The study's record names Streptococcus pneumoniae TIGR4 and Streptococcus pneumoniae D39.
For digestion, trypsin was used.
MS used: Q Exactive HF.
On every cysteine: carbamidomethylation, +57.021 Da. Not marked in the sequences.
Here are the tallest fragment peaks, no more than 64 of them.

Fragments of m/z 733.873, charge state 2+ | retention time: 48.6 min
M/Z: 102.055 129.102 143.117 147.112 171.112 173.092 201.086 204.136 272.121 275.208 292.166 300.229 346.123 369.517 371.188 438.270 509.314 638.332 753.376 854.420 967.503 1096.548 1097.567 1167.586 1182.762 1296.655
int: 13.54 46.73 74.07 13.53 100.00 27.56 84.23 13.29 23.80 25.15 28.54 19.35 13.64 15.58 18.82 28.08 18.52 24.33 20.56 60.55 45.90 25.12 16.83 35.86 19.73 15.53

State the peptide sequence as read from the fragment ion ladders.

The precursor ion at m/z 733.873 carries charge 2+, so its neutral mass is 1465.731 Da.

From a start of water plus a proton (19.018), the y ions read from the C-terminal end:
y1 147.112: +128.094 = K
y2 275.208: +128.096 = K
y3 438.270: +163.062 = Y
y4 509.314: +71.044 = A
y6 753.376: +244.062 = maybe D + E; order not shown
y7 854.420: +101.044 = T
y8 967.503: +113.083 = L/I
y9 1096.548: +129.045 = E
y10 1167.586: +71.038 = A
Step from the last y ion to MH+: 299.15 = maybe L/I + W; order not shown

The b-ion series, read from the N-terminus, with a start of 1.007 (one proton):
b2 171.112: +170.105 = maybe A + V, or G + L/I; order not shown
b4 371.188: +200.076 = maybe A + E; order not shown

The complement of y 1167.586 lies 129.05 from b 171.112: E

The steps fix {170.105}EAELT{244.062}AYKK, where a mass stands for residues that they leave open. Any L could be I.

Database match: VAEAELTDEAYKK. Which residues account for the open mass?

- VA: calculated 170.106, observed 170.105
- DE: calculated 244.070, observed 244.062
The whole peptide comes to 1465.730 Da, against 1465.731 measured.

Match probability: 99%
Marked peaks: 102.055 [Imm-E] | 129.102 [y1-H2O] | 143.117 [a2] | 147.112 [y1] | 171.112 [b2] | 173.092 [internal AE-CO] | 201.086 [internal AE] | 272.121 [internal AEA] | 275.208 [y2] | 292.166 [internal YK] | 346.123 [internal TDE] | 371.188 [b4] | 438.270 [y3] | 509.314 [y4] | 753.376 [y6] | 854.420 [y7] | 967.503 [y8] | 1096.548 [y9] | 1167.586 [y10]